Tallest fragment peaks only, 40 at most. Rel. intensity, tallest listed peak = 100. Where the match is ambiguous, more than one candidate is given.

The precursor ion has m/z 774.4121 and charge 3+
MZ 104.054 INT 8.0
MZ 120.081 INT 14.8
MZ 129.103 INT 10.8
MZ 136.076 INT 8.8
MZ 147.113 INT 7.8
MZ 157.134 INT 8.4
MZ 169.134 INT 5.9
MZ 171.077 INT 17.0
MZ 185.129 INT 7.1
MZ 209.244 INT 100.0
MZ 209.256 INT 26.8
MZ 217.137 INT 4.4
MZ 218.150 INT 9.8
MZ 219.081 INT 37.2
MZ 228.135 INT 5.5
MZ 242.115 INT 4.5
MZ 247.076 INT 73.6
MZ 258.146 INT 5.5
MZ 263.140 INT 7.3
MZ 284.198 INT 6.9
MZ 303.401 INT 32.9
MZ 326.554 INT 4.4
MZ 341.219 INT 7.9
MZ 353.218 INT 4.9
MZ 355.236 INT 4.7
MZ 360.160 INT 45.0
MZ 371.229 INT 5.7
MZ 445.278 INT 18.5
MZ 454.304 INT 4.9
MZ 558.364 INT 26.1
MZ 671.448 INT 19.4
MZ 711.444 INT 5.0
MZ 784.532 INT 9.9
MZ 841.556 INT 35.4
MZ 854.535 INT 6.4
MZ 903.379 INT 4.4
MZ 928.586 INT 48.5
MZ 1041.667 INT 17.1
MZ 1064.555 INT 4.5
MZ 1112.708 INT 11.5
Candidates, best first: {"DMLMGGVDTTSTAISGILLNLAK": 0.99}
Modified residues: none; Molecular formula: C99H173N25O34S2; Precursor error: +5.4 ppm; Cleavages seen: 12 of 22; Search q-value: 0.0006; Protein: Probable cytochrome P450 12c1, mitochondrial (Cyp12c1, Q9VVR9); Position in protein: 319-341; Protein's organism: Drosophila melanogaster; Specificity: one end was not made by the enzyme; Residues whose order the peaks leave open: D1-M2, M4-T12, N20-L21
What each peak is:
immonium M 104.054
y1-H2O 129.103
y1 147.113
int. AI-CO 157.134
int. AI 185.129
y2 218.150
a2 219.081
int. LN 228.135
b2 247.076
int. ISG 258.146
int. GIL 284.198
int. LLN 341.219
b3 360.160
int. ISGI 371.229
y4 445.278
int. ILLN 454.304
y5 558.364
y6 671.448
y7 784.532
y8 841.556
y9 928.586
y10 1041.667
y11 1112.708

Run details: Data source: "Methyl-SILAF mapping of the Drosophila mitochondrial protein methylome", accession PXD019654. The sample was taken from Drosophila melanogaster. Larvae grown on holidic food with light or isotope-labelled serine; total larval proteins reduced, alkylated, trypsin-digested, desalted on C18; LC-MS/MS on Q Exactive HF. Proteins were proteolysed with trypsin. The technique used to fragment the peptides was HCD.